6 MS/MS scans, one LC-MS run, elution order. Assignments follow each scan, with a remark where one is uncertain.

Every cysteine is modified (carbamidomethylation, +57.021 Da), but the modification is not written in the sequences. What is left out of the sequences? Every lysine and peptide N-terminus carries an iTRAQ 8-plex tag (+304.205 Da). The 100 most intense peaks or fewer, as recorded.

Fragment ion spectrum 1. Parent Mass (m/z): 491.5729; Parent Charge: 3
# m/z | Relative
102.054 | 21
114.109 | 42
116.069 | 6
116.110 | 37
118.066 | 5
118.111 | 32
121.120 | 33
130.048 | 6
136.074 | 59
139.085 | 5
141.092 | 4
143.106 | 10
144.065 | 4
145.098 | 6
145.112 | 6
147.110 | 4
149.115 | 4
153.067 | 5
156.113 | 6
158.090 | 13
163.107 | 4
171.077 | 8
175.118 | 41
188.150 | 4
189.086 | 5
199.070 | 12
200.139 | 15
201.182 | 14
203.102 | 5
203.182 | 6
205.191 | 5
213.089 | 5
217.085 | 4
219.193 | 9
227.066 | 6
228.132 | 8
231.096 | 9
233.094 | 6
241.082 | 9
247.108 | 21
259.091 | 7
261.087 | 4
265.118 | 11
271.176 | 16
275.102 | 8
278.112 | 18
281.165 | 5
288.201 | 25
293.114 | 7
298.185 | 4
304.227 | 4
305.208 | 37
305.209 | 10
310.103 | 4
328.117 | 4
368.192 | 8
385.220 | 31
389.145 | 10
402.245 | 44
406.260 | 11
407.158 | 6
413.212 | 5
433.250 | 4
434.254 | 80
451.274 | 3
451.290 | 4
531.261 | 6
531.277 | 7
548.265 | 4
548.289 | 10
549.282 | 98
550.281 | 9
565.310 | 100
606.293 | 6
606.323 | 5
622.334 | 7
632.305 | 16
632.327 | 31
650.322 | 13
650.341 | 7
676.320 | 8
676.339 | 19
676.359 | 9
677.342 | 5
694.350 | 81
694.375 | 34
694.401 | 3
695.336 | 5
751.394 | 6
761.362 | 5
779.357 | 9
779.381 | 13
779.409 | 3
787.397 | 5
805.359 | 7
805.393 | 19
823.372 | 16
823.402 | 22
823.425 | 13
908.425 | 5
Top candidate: EDTEEYNLR (99%)
Monoisotopic mass: 1471.7098 Da
Matched intensity: 71%
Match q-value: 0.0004
Neutral mass: 1471.697 Da
Ions assigned:
  102.054 imm(E)
  114.109 tag reporter
  116.110 tag reporter
  118.111 tag reporter
  121.120 tag reporter
  136.074 imm(Y)
  158.090 y1-NH3+
  175.118 y1+
  200.139 int(NL-CO)
  203.102 int(TE-CO)
  213.089 int(TE-H2O)
  228.132 int(NL)
  231.096 int(TE)
  241.082 int(EE-H2O)
  259.091 int(EE)
  265.118 int(EY-CO)
  271.176 y2-NH3+
  275.102 int(EY-H2O)
  278.112 int(YN)
  288.201 y2+
  293.114 int(EY)
  305.209 cleaved tag
  385.220 y3-NH3+
  389.145 int(EYN-H2O)
  402.245 y3+
  406.260 a1+
  407.158 int(EYN)
  434.254 b1+
  531.277 b2-H2O+
  548.289 y4-NH3+
  549.282 b2+
  550.281 b2+ isotope
  565.310 y4+
  622.334 a3+
  632.327 b3-H2O+
  650.322 b3+
  676.339 y5-H2O+
  677.342 y5-H2O+ isotope
  694.350 y5+
  761.362 b4-H2O+
  779.381 b4+
  805.393 y6-H2O+
  823.402 y6+
  908.425 b5+

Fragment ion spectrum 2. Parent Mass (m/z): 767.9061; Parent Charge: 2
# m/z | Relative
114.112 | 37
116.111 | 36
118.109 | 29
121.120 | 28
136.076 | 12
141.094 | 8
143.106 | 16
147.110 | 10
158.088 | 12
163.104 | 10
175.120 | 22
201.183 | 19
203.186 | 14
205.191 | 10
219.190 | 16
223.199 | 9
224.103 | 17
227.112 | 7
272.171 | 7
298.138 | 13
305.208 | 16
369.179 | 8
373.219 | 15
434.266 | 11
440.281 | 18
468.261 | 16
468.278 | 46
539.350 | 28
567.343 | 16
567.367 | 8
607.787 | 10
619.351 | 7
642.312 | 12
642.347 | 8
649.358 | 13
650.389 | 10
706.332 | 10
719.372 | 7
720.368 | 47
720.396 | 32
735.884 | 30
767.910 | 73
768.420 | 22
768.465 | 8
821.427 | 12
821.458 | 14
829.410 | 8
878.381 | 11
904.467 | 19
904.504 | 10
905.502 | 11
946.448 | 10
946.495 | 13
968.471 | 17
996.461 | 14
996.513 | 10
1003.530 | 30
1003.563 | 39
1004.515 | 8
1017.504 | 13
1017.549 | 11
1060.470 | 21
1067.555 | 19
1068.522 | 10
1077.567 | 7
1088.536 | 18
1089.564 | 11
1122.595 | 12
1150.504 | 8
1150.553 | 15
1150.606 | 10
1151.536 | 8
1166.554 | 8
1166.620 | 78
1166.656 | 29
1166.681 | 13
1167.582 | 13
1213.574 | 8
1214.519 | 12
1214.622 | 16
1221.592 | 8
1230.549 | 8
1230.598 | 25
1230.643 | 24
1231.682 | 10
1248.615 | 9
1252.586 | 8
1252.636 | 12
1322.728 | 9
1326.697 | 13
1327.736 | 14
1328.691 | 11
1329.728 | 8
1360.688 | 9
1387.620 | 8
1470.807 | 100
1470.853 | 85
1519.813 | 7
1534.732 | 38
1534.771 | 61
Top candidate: YVM(+15.99)TTTTLER (99%)
Monoisotopic mass: 1533.8015 Da
Matched intensity: 26%
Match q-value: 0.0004
Neutral mass: 1533.798 Da
Ions assigned:
  114.112 tag reporter
  116.111 tag reporter
  118.109 tag reporter
  121.120 tag reporter
  136.076 imm(Y)
  175.120 y1+
  440.281 a1+
  468.278 b1+
  539.350 a2+
  567.343 b2+
  619.351 y5+
  720.396 y6+
  767.910 p++
  821.427 y7+
  904.467 y8-CH4SO+
  968.471 y8+
  1017.504 b6+
  1067.555 y9+
  1360.688 b9+

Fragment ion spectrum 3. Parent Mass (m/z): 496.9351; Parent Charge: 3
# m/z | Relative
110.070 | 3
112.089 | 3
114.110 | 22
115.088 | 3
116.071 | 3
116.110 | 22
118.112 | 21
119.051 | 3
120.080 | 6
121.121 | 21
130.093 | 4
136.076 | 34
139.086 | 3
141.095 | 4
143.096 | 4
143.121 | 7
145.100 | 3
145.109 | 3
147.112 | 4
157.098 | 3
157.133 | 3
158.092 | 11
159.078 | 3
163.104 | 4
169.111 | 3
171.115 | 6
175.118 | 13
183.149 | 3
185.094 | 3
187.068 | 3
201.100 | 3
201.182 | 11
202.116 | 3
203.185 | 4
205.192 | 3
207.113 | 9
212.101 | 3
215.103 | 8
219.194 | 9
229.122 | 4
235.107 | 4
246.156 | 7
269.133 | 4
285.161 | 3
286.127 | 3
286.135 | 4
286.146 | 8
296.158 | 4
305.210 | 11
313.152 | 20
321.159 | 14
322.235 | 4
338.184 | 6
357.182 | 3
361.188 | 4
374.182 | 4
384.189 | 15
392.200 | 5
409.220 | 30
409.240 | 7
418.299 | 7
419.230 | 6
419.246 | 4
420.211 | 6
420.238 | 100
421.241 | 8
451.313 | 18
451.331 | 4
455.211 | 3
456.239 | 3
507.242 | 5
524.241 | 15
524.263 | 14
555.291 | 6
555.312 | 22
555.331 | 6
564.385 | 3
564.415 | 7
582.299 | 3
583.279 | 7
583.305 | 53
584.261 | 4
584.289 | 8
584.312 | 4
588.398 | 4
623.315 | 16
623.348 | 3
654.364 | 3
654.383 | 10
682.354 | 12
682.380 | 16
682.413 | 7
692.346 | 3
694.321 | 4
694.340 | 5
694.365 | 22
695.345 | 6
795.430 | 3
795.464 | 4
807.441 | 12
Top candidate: DYVLAVDAYR (99%)
Monoisotopic mass: 1487.7927 Da
Matched intensity: 55%
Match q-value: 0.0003
Neutral mass: 1487.783 Da
Ions assigned:
  114.110 tag reporter
  116.110 tag reporter
  118.112 tag reporter
  121.121 tag reporter
  136.076 imm(Y)
  158.092 y1-NH3+
  171.115 int(AV)
  175.118 y1+
  207.113 int(AY-CO)
  215.103 int(VD)
  235.107 int(AY)
  321.159 y2-NH3+
  338.184 y2+
  392.200 y3-NH3+
  409.220 y3+
  420.238 b1+
  421.241 b1+ isotope
  524.241 y4+
  555.312 a2+
  583.305 b2+
  584.312 b2+ isotope
  623.315 y5+
  654.383 a3+
  682.380 b3+
  694.340 y6+
  795.464 b4+
  807.441 y7+

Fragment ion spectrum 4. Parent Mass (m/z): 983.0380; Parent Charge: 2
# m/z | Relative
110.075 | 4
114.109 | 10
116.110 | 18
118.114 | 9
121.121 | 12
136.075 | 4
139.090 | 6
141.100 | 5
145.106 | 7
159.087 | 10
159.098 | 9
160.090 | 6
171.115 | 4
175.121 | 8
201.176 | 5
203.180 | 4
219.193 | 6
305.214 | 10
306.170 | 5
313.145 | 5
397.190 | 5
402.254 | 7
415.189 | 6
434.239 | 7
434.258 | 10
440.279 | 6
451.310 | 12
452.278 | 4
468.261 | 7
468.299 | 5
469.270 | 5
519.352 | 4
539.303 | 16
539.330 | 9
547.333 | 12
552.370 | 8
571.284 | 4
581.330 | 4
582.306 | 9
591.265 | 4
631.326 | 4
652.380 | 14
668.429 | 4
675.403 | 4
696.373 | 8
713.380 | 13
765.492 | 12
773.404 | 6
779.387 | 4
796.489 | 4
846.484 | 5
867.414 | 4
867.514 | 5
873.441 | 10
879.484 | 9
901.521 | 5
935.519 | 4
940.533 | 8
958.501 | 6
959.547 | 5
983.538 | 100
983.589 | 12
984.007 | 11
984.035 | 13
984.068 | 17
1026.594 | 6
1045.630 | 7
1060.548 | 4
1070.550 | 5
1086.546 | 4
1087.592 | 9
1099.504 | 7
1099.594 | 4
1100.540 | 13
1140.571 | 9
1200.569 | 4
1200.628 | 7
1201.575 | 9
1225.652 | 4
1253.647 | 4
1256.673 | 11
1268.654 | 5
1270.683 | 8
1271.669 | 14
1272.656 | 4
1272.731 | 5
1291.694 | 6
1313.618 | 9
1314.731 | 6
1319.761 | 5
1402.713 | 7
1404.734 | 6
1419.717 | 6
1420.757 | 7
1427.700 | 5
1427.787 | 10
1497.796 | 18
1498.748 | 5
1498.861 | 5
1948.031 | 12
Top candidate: YAILTPETWPQWR (60%); or ELQHRVTEEARHR (10%)
More than one peptide fits the precursor and some of the fragments.
Neutral mass: 1964.061 Da
Ions assigned, assuming the first:
  114.109 tag reporter
  116.110 tag reporter
  118.114 tag reporter
  121.121 tag reporter
  136.075 imm(Y)
  175.121 y1+
  305.214 cleaved tag
  440.279 a1+
  539.303 b2+
  765.492 b4+
  873.441 y6+
  1200.569 y9+
  1497.796 y12+

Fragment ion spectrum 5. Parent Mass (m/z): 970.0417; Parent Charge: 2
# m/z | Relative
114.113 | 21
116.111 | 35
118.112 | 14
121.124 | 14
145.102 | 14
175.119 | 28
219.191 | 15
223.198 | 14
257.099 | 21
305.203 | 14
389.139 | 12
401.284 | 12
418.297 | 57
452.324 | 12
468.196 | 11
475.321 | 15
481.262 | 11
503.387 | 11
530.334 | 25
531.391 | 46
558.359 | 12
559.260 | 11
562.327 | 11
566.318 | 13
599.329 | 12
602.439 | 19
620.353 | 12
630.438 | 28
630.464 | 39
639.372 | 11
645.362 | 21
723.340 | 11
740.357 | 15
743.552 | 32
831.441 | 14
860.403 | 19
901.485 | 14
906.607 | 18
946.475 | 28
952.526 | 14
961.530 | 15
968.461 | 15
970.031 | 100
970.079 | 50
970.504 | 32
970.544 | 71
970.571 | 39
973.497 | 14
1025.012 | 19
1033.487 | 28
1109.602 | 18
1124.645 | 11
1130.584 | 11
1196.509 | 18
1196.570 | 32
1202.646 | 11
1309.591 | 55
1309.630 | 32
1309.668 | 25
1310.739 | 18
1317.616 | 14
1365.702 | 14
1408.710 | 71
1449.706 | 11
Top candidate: LLVLYSGEDDELLR (99%)
Monoisotopic mass: 1938.0617 Da
Matched intensity: 36%
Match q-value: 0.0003
Neutral mass: 1938.069 Da
Ions assigned:
  114.113 tag reporter
  116.111 tag reporter
  118.112 tag reporter
  175.119 y1+
  401.284 y3+
  418.297 b1+
  503.387 a2+
  530.334 y4+
  531.391 b2+
  630.438 b3+
  645.362 y5+
  743.552 b4+
  906.607 b5+
  961.530 p-NH3++
  1033.487 y9+
  1196.570 y10+
  1309.630 y11+
  1408.710 y12+

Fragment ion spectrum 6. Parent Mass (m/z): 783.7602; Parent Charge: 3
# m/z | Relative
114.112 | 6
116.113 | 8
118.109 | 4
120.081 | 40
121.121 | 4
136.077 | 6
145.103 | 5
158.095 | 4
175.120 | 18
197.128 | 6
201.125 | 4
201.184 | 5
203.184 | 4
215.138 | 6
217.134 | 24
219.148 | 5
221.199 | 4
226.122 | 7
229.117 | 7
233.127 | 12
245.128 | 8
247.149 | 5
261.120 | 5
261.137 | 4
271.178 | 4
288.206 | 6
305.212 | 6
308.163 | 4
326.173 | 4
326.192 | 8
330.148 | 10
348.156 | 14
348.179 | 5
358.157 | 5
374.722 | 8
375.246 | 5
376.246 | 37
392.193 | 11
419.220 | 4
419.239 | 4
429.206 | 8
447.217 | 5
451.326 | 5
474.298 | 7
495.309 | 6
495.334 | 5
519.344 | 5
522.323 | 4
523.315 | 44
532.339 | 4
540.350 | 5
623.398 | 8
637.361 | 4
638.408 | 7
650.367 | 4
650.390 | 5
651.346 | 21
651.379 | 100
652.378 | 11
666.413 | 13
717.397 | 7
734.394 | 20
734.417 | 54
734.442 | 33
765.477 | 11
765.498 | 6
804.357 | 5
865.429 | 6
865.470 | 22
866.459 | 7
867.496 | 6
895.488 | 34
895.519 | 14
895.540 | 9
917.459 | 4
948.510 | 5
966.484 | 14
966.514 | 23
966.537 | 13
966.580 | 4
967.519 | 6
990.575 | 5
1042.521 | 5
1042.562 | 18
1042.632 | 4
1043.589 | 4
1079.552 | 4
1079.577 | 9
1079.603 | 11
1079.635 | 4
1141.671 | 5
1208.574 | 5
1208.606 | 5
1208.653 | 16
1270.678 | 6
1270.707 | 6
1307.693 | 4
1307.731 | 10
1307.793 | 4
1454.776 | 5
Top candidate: AFQPFFVELTMPYSVIR (99%)
Monoisotopic mass: 2348.2546 Da
Matched intensity: 54%
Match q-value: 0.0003
Neutral mass: 2348.259 Da
Ions assigned:
  114.112 tag reporter
  116.113 tag reporter
  118.109 tag reporter
  121.121 tag reporter
  136.077 imm(Y)
  158.095 y1-NH3+
  175.120 y1+
  197.128 int(LT-H2O)
  201.125 int(VE-CO)
  215.138 int(LT)
  217.134 int(PF-CO)
  229.117 int(VE)
  245.128 int(PF)
  271.178 y2-NH3+
  288.206 y2+
  305.212 cleaved tag
  330.148 int(TMP)
  348.156 int(PYS)
  376.246 b1+
  474.298 y4+
  523.315 b2+
  637.361 y5+
  651.379 b3+
  652.378 b3+ isotope
  717.397 y6-NH3+
  734.417 y6+
  865.470 y7+
  895.488 b5+
  948.510 y8-H2O+
  966.514 y8+
  967.519 y8+ isotope
  1042.562 b6+
  1079.603 y9+
  1208.653 y10+
  1270.678 b8+
  1307.693 y11+
  1454.776 y12+

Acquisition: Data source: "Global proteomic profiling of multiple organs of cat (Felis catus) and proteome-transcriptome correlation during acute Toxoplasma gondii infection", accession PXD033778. The biological material was derived from Felis catus. Tissue lysed in urea/thiourea, trypsin digestion, 8-plex iTRAQ labelling, SCX into 20 fractions, nanoLC on C18, TripleTOF 5600 data-dependent acquisition. Experimental condition: time: 7 days post-infection. Digestion enzyme: trypsin. Instrument = TripleTOF 5600.